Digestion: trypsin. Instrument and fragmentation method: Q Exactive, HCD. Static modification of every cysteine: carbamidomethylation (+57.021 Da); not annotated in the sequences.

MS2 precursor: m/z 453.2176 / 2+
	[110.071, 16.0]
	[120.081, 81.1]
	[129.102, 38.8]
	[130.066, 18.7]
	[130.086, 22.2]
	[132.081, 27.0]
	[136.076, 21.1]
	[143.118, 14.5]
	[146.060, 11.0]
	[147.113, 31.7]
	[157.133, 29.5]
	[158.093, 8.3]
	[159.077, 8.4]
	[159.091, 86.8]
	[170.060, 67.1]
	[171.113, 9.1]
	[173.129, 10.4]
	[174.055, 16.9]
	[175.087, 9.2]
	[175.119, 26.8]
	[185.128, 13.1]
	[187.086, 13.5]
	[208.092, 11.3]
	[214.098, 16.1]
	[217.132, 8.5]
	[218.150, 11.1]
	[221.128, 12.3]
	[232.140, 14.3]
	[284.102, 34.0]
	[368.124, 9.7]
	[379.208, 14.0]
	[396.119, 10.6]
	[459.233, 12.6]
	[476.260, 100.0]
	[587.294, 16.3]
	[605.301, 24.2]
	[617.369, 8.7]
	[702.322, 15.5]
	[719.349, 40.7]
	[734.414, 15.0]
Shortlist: {"WNEPFGR": "near certain"}
Chemical formula: C42H56N12O11 | Calculated mass: 904.4192 Da | Share of listed intensity explained: 50% | Cleavages seen: 6 of 6 | Order not fixed by the main ion series: none
Assignments: y1 at 175.12, y2 at 232.14, y3 at 379.21, y4 at 476.26, y5 at 605.30, y6 at 719.35, y1-NH3 at 158.09, y4-NH3 at 459.23, y5-H2O at 587.29, y6-NH3 at 702.32, b2-NH3 at 284.10, F immonium at 120.08, W immonium at 159.09